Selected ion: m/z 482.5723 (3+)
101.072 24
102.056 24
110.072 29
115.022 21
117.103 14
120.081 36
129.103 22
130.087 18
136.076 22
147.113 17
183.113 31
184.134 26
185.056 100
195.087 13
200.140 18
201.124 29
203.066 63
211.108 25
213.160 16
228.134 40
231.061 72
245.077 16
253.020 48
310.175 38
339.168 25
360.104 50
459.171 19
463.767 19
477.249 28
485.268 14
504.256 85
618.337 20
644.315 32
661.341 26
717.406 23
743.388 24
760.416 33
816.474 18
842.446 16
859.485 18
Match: DDEVQVVR(+0.98)GHYK [90%]
Elemental formula: C62H96N18O22
Theoretical neutral mass: 1444.6947 Da
Mass error: +0.3 ppm
Bond coverage: 9 of 11
Neutral mass: 1444.695 Da
Residues whose order the peaks leave open: G9-H10
Annotated peaks: {"y4+": 504.256, "b2+": 231.061, "a2+": 203.066, "b3+": 360.104, "VQ internal": 228.134, "y2+": 310.175, "y6+": 760.416, "y5-NH3+": 644.315, "immonium H": 110.072, "y5+": 661.341, "y6-NH3+": 743.388, "immonium E": 102.056, "immonium Q": 101.072, "y1-H2O+": 129.103, "immonium Y": 136.076, "b4+": 459.171, "y7+": 859.485, "VQ-CO internal": 200.140, "y1-NH3+": 130.087, "y1+": 147.113, "y7-NH3+": 842.446, "DE internal": 245.077, "GH internal": 195.087}

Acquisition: Proteolysis was carried out with trypsin. Which instrument and fragmentation? Q Exactive and HCD.